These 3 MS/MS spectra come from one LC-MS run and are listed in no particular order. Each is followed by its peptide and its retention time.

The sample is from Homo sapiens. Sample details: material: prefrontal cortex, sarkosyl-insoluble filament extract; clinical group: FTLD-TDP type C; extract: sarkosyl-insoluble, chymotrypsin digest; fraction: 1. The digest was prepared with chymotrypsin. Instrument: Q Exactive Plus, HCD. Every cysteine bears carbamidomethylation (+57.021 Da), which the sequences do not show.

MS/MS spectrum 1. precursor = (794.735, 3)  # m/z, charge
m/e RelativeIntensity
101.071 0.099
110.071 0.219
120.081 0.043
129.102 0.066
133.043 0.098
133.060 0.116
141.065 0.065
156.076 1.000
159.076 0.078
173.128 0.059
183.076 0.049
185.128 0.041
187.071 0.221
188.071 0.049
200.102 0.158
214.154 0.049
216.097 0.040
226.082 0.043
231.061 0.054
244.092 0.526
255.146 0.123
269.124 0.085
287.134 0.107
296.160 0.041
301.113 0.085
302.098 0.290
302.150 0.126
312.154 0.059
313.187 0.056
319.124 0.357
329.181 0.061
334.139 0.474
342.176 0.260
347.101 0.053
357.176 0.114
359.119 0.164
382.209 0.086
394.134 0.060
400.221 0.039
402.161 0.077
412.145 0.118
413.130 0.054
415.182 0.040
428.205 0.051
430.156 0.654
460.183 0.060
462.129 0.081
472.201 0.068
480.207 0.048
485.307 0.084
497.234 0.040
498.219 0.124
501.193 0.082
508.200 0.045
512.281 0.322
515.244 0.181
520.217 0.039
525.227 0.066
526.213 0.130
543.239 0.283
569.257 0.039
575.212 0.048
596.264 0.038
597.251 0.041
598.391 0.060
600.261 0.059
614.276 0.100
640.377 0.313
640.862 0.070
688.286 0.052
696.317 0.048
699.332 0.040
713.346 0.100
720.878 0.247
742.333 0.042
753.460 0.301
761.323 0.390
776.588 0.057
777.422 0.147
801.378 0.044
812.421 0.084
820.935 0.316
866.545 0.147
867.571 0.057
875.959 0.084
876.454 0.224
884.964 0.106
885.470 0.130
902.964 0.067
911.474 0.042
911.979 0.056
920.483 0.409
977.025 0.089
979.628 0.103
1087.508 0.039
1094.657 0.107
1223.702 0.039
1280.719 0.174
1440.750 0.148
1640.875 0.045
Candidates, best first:
  ADDQIAQSLCGEDLIIKGISVH	high
Identified fragments:
101.071: imm(Q)
110.071: imm(H)
133.043: imm(C(cam))
156.076: y1
159.076: a2
185.128: int(IA)
187.071: b2
200.102: int(AQ)
216.097: int(QS)
231.061: int(DD)
244.092: int(DQ)
255.146: y2
269.124: int(AQS-H2O)
287.134: int(AQS)
302.098: b3
313.187: int(QIA)
329.181: int(QSL)
342.176: y3
347.101: int(CGE)
357.176: int(DQI)
359.119: int(DDQ)
400.221: int(IAQS)
402.161: a4
412.145: b4-H2O
413.130: b4-NH3
415.182: int(GEDL)
430.156: b4
460.183: int(LCGE)
462.129: int(CGED)
472.201: int(DDQI)
512.281: y5
515.244: a5
525.227: b5-H2O
526.213: b5-NH3
543.239: b5
596.264: b6-H2O
597.251: b6-NH3
614.276: b6
640.377: y6
640.862: y12^2+
720.878: y13^2+
742.333: b7
753.460: y7
777.422: y14^2+
812.421: y15-NH3^2+
820.935: y15^2+
866.545: y8
875.959: y16-H2O^2+
876.454: y16-NH3^2+
884.964: y16^2+
885.470: y16^2+ iso1
911.474: y17-H2O^2+
911.979: y17-H2O^2+ iso1
920.483: y17^2+
977.025: y18^2+
979.628: y9
1094.657: y10
1223.702: y11
1280.719: y12
1440.750: y13
1640.875: y15
Recorded at 94.8 min

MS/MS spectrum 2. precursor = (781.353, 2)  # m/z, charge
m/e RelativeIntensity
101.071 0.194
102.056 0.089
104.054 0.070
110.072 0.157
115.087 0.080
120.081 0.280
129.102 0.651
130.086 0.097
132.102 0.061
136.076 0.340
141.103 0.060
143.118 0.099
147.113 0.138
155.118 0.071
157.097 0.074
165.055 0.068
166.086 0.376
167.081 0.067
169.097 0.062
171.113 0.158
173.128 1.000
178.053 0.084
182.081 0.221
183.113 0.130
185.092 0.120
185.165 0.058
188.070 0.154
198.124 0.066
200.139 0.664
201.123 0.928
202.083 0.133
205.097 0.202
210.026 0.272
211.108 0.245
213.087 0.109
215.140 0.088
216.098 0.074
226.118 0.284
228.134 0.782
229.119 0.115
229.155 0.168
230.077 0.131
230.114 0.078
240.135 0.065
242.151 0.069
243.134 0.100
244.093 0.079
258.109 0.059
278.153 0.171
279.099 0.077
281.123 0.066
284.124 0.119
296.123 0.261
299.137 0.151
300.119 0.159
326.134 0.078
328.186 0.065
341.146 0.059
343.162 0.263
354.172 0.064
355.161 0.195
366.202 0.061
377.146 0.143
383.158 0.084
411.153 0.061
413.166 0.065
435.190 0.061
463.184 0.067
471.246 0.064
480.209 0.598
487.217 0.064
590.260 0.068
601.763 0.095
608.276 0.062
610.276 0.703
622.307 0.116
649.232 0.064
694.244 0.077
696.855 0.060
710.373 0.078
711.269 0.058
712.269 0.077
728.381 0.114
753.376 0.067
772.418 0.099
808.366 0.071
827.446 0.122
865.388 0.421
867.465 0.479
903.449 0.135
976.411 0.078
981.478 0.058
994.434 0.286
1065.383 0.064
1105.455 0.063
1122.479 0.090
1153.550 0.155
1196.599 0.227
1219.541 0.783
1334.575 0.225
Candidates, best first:
  NLDPQEGGECALMK	high
Identified fragments:
101.071: imm(Q)
102.056: imm(E)
104.054: imm(M)
129.102: y1-H2O
130.086: y1-NH3
147.113: y1
200.139: a2
211.108: b2-NH3
228.134: b2
244.093: int(EGG)
278.153: y2
326.134: b3-NH3
341.146: int(DPQ)
343.162: b3
355.161: int(PQE)
601.763: y11-NH3^2+
610.276: y11^2+
622.307: y5
808.366: y7
865.388: y8
976.411: y9-H2O
994.434: y9
1105.455: y10-NH3
1122.479: y10
1219.541: y11
1334.575: y12
Recorded at 55.4 min

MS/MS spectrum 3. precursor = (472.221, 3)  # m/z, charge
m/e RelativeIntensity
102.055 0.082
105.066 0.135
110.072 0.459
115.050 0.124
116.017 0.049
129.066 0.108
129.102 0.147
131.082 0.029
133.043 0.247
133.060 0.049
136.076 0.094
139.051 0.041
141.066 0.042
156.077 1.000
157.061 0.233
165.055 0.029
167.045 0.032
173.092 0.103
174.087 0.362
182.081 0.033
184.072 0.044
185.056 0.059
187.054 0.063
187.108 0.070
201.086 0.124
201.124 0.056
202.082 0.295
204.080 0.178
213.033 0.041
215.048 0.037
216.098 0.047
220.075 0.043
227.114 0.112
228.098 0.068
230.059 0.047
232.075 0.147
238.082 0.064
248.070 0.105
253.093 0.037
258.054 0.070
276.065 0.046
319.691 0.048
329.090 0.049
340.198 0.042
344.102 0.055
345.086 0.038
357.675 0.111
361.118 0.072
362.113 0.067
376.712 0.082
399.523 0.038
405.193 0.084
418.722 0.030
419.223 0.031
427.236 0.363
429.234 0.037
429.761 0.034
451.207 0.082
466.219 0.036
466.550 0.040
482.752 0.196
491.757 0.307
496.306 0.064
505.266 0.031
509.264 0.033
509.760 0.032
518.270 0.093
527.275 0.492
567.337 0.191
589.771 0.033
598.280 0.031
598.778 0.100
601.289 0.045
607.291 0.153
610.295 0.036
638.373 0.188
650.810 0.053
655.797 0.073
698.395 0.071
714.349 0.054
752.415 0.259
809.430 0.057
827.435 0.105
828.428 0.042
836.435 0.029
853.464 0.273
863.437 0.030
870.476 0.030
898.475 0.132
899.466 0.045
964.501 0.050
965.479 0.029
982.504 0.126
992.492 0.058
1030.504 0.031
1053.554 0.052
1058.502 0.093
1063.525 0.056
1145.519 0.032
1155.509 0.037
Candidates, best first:
  NSCAETNAARLAH	high
Identified fragments:
102.055: imm(E)
110.072: imm(H)
133.043: imm(C(cam))
156.077: y1
173.092: int(AE-CO)
174.087: a2
184.072: b2-H2O
185.056: b2-NH3
201.086: int(AE)
202.082: b2
204.080: int(CA-CO)
216.098: int(TN)
220.075: int(SC-CO)
227.114: y2
230.059: int(SC-H2O)
232.075: int(CA)
248.070: int(SC)
319.691: y6^2+
340.198: y3
344.102: b3-H2O
345.086: b3-NH3
361.118: int(CAE)
362.113: b3
376.712: y7^2+
405.193: y11^3+
418.722: y8-NH3^2+
419.223: y8-NH3^2+ iso1
427.236: y8^2+
466.219: precursor-H2O^3+
466.550: precursor-NH3^3+
482.752: y9-H2O^2+
491.757: y9^2+
518.270: y10-H2O^2+
527.275: y10^2+
567.337: y5
598.280: y11-H2O^2+
598.778: y11-NH3^2+
607.291: y11^2+
638.373: y6
650.810: y12^2+
752.415: y7
836.435: y8-NH3
853.464: y8
964.501: y9-H2O
965.479: y9-NH3
982.504: y9
Recorded at 20.4 min